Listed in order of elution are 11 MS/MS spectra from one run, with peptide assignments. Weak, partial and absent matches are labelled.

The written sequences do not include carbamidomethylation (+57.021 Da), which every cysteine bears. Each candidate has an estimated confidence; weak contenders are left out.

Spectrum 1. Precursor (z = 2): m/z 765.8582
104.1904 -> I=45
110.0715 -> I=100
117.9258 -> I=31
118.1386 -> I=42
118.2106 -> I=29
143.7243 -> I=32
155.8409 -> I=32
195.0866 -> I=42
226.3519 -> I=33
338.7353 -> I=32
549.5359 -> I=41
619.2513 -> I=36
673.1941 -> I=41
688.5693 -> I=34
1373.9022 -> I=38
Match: HTHDQYGVGLM[Oxidation]TR, probability 30%
Fragment assignments: imm H at 110.0715, b5 at 619.2513

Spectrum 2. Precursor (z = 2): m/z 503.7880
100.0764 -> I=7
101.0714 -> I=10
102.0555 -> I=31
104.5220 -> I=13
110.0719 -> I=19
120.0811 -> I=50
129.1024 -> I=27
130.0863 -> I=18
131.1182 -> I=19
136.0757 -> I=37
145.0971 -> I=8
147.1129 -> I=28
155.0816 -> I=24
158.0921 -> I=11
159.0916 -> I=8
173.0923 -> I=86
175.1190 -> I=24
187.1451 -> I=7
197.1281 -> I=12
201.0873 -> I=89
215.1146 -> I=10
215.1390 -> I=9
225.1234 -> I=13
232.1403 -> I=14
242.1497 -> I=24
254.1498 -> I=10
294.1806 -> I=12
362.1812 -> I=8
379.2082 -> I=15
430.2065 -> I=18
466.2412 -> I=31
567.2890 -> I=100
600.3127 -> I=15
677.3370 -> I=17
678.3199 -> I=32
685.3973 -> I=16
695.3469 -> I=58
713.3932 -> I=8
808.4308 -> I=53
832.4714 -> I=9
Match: NVLITSFGR, probability 90%; or RTGDIGLFK, probability 5%
The evidence is split between these peptides.
Modifications: none | Source protein: AMP-binding enzyme (L490_5222, A0ABR4RG71) | Location: 379-387 | Protein's organism: Bordetella bronchiseptica | Order not fixed by the main ion series: N1-I4
Fragment assignments for the leading candidate: y5 at 567.2890, imm F at 120.0811, y4 at 466.2412, y1 at 175.1190, y3 at 379.2082, y2 at 232.1403, y1-NH3 at 158.0921, y2-NH3 at 215.1146, y3-NH3 at 362.1812

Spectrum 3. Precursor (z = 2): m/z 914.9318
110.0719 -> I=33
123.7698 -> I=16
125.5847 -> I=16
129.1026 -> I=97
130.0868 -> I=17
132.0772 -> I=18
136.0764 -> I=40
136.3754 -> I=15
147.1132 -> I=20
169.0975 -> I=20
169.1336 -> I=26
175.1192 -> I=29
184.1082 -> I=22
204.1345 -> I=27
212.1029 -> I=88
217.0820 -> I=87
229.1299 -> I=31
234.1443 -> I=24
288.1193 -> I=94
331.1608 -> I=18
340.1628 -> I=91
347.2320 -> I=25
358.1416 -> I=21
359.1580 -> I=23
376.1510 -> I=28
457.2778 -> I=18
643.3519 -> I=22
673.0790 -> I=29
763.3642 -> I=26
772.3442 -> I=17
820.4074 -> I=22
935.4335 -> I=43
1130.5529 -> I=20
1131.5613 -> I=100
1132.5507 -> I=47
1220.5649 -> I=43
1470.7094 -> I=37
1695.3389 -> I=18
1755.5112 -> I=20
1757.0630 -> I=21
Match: not identified

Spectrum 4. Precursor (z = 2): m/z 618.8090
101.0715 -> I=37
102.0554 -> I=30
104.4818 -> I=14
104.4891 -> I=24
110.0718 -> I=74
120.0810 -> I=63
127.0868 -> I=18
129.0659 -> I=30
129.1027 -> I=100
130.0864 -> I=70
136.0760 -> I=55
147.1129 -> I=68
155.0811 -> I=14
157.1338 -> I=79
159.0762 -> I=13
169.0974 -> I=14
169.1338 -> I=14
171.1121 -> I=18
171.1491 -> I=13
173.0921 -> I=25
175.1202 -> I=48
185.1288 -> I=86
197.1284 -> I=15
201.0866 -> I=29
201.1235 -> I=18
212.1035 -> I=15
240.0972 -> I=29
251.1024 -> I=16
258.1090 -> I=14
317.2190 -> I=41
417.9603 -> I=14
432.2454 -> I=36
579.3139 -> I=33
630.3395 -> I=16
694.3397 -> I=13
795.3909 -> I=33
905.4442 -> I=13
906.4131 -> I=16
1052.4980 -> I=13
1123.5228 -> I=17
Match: LAQEELFACR, probability 45%
Fragment assignments: b2 at 185.1288, a2 at 157.1338, imm F at 120.0810, y1 at 175.1202, imm Q at 101.0715, y6 at 795.3909, imm E at 102.0554, y9 at 1123.5228, y7-H2O at 906.4131, y8 at 1052.4980

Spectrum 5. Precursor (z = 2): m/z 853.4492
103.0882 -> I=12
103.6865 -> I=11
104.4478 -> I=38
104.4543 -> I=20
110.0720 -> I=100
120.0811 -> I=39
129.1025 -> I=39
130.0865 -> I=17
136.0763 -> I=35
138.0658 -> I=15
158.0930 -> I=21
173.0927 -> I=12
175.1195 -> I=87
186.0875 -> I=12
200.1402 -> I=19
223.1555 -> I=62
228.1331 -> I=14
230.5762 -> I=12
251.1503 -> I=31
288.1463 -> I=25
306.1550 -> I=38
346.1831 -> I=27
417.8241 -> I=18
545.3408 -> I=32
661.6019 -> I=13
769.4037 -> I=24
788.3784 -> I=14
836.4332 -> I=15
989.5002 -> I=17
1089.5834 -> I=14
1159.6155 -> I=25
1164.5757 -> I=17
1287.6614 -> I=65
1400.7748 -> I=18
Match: APHIGAAVSGGQDSIGIR, probability 90%
Modifications: none | Source protein: Threonylcarbamoyl-AMP synthase (L490_1188, A0ABR4R838) | Location: 96-113 | Protein's organism: Bordetella bronchiseptica | Order not fixed by the main ion series: A1-P2, G5-A6, A7-V8, S9-D13, S14-I17
Fragment assignments: imm H at 110.0720, y1 at 175.1195, y14 at 1287.6614, internal HI-CO at 223.1555, b3 at 306.1550, y5 at 545.3408, internal HI at 251.1503, y12 at 1159.6155, b3-H2O at 288.1463, y16 2+ at 769.4037, y1-NH3 at 158.0930, y15 at 1400.7748, y10 at 989.5002, internal GQ at 186.0875

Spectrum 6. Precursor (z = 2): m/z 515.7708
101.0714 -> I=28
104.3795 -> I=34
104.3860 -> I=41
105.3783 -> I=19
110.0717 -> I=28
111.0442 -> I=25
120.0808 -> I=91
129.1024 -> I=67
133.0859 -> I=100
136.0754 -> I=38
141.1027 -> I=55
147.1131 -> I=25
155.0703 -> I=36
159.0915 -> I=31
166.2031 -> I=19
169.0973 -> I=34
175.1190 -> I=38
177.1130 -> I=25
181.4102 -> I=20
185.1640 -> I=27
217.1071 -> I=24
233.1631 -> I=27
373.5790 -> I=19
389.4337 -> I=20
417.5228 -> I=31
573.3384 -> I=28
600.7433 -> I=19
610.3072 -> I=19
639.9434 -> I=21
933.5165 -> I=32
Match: no reliable match

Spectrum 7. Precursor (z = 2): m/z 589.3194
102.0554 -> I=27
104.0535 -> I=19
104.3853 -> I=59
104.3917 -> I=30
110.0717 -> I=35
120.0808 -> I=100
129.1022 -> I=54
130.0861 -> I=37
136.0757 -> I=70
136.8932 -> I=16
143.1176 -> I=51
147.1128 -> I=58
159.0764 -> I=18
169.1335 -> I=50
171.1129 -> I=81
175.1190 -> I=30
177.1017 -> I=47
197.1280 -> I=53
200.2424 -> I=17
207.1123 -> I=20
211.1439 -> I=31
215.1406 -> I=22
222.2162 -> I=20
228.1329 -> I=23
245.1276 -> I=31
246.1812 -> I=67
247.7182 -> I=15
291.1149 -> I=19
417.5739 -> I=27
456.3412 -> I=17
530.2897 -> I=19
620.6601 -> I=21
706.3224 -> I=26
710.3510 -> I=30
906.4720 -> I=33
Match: IGTPVFMADVK, probability 90%
Modifications: none | Source protein: PF05872 family protein (L490_1663, A0ABR4RDC8) | Location: 50-60 | Protein's organism: Bordetella bronchiseptica | Order not fixed by the main ion series: I1-G2, P4-V5, F6-D9
Fragment assignments: imm F at 120.0808, b2 at 171.1129, y2 at 246.1812, y1 at 147.1128, y1-H2O at 129.1022, a2 at 143.1176, y1-NH3 at 130.0861, y8 at 906.4720, y6 at 710.3510, imm M at 104.0535

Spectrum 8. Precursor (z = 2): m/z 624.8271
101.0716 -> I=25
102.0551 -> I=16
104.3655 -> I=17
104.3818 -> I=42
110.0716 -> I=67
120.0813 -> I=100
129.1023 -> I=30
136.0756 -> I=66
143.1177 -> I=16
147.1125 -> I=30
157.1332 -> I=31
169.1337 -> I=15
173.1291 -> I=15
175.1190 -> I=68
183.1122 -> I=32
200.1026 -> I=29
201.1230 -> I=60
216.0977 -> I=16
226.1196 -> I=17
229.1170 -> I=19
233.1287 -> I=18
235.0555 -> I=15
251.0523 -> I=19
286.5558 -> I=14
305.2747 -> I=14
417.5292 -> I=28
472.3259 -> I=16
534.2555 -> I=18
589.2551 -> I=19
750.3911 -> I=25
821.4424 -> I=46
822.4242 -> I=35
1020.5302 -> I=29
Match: unidentified

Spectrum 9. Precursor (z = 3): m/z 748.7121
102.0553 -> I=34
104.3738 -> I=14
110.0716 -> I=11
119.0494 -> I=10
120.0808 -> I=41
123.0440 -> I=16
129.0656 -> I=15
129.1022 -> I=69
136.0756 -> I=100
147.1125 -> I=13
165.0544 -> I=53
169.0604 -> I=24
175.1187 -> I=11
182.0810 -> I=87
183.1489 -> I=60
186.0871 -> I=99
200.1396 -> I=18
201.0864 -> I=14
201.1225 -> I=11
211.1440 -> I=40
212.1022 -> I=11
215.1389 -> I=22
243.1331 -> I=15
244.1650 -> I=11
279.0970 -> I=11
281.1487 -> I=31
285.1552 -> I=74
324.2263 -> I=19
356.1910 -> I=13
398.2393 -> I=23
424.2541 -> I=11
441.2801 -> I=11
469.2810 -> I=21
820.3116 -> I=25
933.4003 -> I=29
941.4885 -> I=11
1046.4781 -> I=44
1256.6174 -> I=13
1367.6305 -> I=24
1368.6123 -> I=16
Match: no reliable match

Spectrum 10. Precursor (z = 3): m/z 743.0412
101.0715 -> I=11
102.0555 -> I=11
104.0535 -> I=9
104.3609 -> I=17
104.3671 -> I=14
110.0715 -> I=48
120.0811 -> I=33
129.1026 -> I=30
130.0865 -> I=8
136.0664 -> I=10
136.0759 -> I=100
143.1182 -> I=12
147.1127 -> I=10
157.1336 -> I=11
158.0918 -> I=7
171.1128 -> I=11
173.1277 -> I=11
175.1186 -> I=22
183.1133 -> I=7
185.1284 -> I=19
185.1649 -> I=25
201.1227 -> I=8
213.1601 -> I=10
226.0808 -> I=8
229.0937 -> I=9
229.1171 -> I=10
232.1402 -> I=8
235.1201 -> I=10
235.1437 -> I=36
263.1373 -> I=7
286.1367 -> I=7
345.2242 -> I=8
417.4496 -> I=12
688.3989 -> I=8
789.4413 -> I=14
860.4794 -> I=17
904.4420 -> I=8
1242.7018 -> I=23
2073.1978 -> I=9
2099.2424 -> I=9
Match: VYDDFAHHPTAIATTIEGLR, probability 90%
Modifications: none | Source protein: UDP-N-acetylmuramate--L-alanyl-gamma-D-glutamyl-meso-2,6-diaminoheptandioate ligase (mpl, A0ABR4RHU3) | Location: 326-345 | Protein's organism: Bordetella bronchiseptica | Order not fixed by the main ion series: V1-Y2, D3-H8, P9-I12, T15-E17, G18-L19
Fragment assignments: imm Y at 136.0759, imm H at 110.0715, a2 at 235.1437, imm F at 120.0811, y12 at 1242.7018, y1 at 175.1186, internal AI at 185.1284, y8 at 860.4794, y7 at 789.4413, internal GL-CO at 143.1182, internal AI-CO at 157.1336, internal GL at 171.1128, imm E at 102.0555, internal HP at 235.1201, y3 at 345.2242, y6 at 688.3989, b2 at 263.1373, y1-NH3 at 158.0918

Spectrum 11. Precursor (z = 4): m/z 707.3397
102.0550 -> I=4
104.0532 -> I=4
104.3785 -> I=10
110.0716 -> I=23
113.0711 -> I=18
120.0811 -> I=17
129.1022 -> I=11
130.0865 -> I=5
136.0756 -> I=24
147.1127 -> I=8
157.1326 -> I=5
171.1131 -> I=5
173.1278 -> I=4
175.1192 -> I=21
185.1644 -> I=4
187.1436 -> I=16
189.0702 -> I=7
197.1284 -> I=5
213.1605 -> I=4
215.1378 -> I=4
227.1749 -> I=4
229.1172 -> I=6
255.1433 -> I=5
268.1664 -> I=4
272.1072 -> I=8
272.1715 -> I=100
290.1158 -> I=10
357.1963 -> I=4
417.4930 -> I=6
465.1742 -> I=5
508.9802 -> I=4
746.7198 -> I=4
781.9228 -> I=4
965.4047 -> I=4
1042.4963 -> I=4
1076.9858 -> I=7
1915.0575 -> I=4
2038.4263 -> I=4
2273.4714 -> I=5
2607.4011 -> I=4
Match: no confident match

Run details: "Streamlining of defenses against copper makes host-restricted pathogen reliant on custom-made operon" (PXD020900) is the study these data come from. In terms of species, the sample is from Bordetella bronchiseptica. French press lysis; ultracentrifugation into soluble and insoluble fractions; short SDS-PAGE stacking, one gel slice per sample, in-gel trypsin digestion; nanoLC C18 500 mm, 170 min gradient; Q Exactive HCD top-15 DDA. Recorded for this sample: material: cells; medium: Stainer-Scholte medium. Protease for the digest: trypsin. Acquired on Q Exactive.